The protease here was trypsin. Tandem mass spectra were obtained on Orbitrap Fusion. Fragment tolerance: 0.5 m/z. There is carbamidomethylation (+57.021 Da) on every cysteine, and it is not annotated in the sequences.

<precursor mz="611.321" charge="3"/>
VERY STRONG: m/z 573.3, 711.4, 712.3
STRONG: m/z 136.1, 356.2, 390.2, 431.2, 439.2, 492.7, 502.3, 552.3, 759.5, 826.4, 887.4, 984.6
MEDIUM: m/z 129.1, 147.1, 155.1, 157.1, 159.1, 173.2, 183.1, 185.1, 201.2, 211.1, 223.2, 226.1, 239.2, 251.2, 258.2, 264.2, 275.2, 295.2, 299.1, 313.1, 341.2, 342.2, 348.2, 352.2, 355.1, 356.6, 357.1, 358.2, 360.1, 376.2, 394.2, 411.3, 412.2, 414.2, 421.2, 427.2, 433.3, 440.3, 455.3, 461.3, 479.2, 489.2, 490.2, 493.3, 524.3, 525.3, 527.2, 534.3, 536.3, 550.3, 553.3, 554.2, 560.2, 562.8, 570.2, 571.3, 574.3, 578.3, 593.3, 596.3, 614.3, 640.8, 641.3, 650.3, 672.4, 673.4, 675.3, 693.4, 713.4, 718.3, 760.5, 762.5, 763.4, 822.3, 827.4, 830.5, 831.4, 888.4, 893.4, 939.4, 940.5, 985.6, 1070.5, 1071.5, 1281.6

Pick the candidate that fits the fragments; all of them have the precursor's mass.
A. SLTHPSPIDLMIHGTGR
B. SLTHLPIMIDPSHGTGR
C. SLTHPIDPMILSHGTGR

Best fit: B

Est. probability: 99%
Peak identities: 157.1 [y1-H2O], 173.2 [a2], 183.1 [b2-H2O], 201.2 [b2], 264.2 [y5²⁺], 356.2 [y7²⁺], 390.2 [y4], 421.2 [b4-H2O], 439.2 [b4], 440.3 [b4 13C], 524.3 [a5], 527.2 [y5], 534.3 [b5-H2O or b15³⁺], 552.3 [b5], 553.3 [b5 13C], 596.3 [y6-H2O], 614.3 [y6], 641.3 [y12²⁺], 693.4 [y7-H2O], 711.4 [y7], 712.3 [y7 13C], 762.5 [b7], 826.4 [y8], 827.4 [y8 13C], 893.4 [b8], 939.4 [y9], 940.5 [y9 13C], 1070.5 [y10], 1071.5 [y10 13C]